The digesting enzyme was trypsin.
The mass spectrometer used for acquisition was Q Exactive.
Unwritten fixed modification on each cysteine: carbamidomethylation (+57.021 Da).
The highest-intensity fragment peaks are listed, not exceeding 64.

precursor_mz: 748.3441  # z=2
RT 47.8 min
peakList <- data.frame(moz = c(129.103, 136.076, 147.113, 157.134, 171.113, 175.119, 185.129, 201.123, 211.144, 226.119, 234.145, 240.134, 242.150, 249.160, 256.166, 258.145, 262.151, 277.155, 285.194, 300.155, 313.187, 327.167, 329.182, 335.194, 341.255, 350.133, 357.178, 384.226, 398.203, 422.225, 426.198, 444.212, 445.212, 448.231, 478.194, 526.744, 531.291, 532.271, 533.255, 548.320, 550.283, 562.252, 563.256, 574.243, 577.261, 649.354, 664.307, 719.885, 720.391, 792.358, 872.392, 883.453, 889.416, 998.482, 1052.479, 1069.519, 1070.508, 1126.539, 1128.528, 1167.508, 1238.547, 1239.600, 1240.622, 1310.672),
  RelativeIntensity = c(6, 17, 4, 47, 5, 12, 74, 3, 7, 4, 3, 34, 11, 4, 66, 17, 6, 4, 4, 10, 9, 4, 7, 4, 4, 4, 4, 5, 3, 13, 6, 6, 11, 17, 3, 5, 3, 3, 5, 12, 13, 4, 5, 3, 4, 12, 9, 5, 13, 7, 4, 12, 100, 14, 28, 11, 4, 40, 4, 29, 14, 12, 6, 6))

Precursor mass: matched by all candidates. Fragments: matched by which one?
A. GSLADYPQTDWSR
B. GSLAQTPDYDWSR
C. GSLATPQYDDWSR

A, GSLADYPQTDWSR. Matched b and y ion counts: 15 for A, 8 for B and 8 for C.

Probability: 0.99
Fragment assignments: {"136.076": "imm Y", "175.119": "y_1", "201.123": "SL internal", "226.119": "PQ internal", "240.134": "b_3-H2O", "258.145": "b_3", "262.151": "y_2", "300.155": "LAD internal", "327.167": "PQT internal", "329.182": "b_4", "350.133": "ADY internal", "426.198": "b_5-H2O", "444.212": "b_5", "445.212": "y_7++", "448.231": "y_3", "526.744": "y_8++", "563.256": "y_4", "664.307": "y_5", "792.358": "y_6", "872.392": "y_7-NH3", "889.416": "y_7", "1052.479": "y_8", "1167.508": "y_9", "1238.547": "y_10"}
Further peaks fit a co-eluting peptide: ALALGADYAVQSTSK, 2+, precursor 747.89. Ions: y_1 147.113, b_2 185.129, y_2 234.145, b_3 256.166, y_3 335.194, y_4 422.225, y_5 550.283, y_6 649.354, y_7 720.391, y_8 883.453, y_9 998.482, y_10 1069.519, y_11 1126.539